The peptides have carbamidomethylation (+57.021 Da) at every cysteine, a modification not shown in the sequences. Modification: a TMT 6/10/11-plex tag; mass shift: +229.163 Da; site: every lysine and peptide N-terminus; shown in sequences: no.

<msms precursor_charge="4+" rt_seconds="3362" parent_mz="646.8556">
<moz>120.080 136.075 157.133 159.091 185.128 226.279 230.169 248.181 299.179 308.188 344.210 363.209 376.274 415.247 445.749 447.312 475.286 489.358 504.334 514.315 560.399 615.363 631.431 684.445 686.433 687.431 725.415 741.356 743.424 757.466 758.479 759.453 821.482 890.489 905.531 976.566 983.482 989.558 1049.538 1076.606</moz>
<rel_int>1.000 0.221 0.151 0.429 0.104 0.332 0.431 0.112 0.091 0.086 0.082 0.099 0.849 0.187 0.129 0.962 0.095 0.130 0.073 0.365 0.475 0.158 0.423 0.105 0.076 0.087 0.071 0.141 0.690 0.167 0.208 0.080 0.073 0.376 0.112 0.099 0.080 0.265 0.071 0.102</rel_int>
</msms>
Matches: {"NAVTQFVSSM[Oxidation]SASADVLALAK": "firm, 99%"}
Chemical formula: C107[13C]8H192N26[15N]2O36S
Error: -2.0 ppm
Matched intensity: 67%
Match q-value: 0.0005
Order taken from the database: S8-L17
Peak identities:
376.27,y(1)
447.31,y(2)
560.40,y(3)
631.43,y(4)
344.21,b(1)
415.25,b(2)
514.32,b(3)
615.36,b(4)
743.42,b(5)
890.49,b(6)
989.56,b(7)
725.42,b(5)-H2O
157.13,int. LA-CO
185.13,int. LA
120.08,Imm-F
230.17,intact tag

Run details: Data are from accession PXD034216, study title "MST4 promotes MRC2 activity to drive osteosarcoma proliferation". Organism of origin: Homo sapiens. Experimental condition: strain: SaOS-2; material: osteosarcoma cells; tmt mix: MST4 overexpression and empty vector control, three replicates each. Protein digestion was performed with trypsin. Precursors were fragmented using HCD; instrument: Orbitrap Fusion.